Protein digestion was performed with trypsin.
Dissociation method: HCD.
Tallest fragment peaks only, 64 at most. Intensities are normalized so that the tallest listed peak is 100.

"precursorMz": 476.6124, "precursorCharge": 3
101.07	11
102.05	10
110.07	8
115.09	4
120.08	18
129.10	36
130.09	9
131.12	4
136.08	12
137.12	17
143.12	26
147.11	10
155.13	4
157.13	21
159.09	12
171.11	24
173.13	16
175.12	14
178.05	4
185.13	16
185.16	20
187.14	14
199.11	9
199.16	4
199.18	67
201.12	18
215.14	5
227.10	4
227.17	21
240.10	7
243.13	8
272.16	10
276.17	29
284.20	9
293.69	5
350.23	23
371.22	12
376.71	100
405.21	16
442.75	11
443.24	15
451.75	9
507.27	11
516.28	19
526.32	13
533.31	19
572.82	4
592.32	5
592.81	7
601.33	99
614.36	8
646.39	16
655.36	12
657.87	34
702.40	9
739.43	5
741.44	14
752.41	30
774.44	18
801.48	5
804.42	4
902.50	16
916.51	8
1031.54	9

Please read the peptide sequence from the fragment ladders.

The neutral mass calculated from the precursor m/z 476.6124 and charge 3+ is 1426.815 Da.

y fragments, read from the C-terminus, starting with one water and one proton (19.018):
y1 175.12: +156.10 = R
y2 276.17: +101.05 = T
y3 405.21: +129.04 = E
y4 533.31: +128.10 = K
y5 646.39: +113.08 = L/I
y6 774.44: +128.05 = Q
y7 902.50: +128.06 = Q
y8 1031.54: +129.04 = E
The last y ion falls 396.28 short of MH+, which corresponds to an unassigned stretch

b ions: N-terminus first, starting mass one proton (1.007):
b2 227.17: +226.16 = a mass that would fit L/I + L/I
b3 284.20: +57.03 = G
b5 526.32: +242.12 = perhaps E + L/I, or K + N, or N + Q (order unknown)

From b 284.20, y 1031.54 and the neutral mass: 113.09 = L/I

Sequence with mass gaps: [226.16]GLEQQLKETR. L is written for L/I.

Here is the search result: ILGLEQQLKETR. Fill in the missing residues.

The gap of 226.16 is IL, calculated 226.168.
Its calculated mass is 1426.814 Da, and the precursor gives 1426.815.

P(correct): 99%
What each peak is: imm(Q) 101.07 | imm(E) 102.05 | int LG-CO 143.12 | int LG 171.11 | y1 175.12 | a2 199.18 | int LE-CO 215.14 | b2 227.17 | int LE 243.13 | y2 276.17 | b3 284.20 | y3 405.21 | y7-H2O^2 442.75 | y7-NH3^2 443.24 | y7^2 451.75 | y8-H2O^2 507.27 | y8^2 516.28 | b5 526.32 | y4 533.31 | y9^2 572.82 | y10-H2O^2 592.32 | y10-NH3^2 592.81 | y10^2 601.33 | y5 646.39 | y11^2 657.87 | y6 774.44 | y7 902.50 | y8 1031.54